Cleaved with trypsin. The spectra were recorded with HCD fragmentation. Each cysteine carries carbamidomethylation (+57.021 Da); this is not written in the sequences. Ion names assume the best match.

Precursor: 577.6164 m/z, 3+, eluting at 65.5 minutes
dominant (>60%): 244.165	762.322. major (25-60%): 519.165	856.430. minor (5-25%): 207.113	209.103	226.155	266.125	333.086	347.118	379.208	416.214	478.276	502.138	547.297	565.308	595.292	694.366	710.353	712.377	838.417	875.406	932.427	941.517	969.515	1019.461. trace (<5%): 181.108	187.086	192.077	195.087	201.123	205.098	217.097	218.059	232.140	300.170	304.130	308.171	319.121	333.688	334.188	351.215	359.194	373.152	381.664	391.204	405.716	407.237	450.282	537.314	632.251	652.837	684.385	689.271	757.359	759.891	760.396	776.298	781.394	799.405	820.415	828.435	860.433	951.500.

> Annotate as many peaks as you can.
244.165  y(2)
359.194  y(3)
416.214  y(4)
762.322  y(6)
381.664  y(6)++
875.406  y(7)
932.427  y(8)
1019.461  y(9)
209.103  b(2)
266.125  b(3)
379.208  b(4)
478.276  b(5)
565.308  b(6)
712.377  b(7)
799.405  b(8)
856.430  b(9)
969.515  b(10)
226.155  y(2)-H2O
373.152  y(6)-NH3++
547.297  b(6)-H2O
694.366  b(7)-H2O
781.394  b(8)-H2O
391.204  b(8)-H2O++
838.417  b(9)-H2O
951.500  b(10)-H2O
181.108  a(2)
351.215  a(4)
450.282  a(5)
537.314  a(6)
684.385  a(7)
828.435  a(9)
941.517  a(10)
195.087  internal HG
218.059  internal CG
300.170  internal LW
308.171  internal HGL
319.121  internal WC-CO
333.086  internal CGD
347.118  internal WC
407.237  internal HGLV
519.165  internal WCGD

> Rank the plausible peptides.
AHGLVSFSGLWCGDPK [very strong, 99%]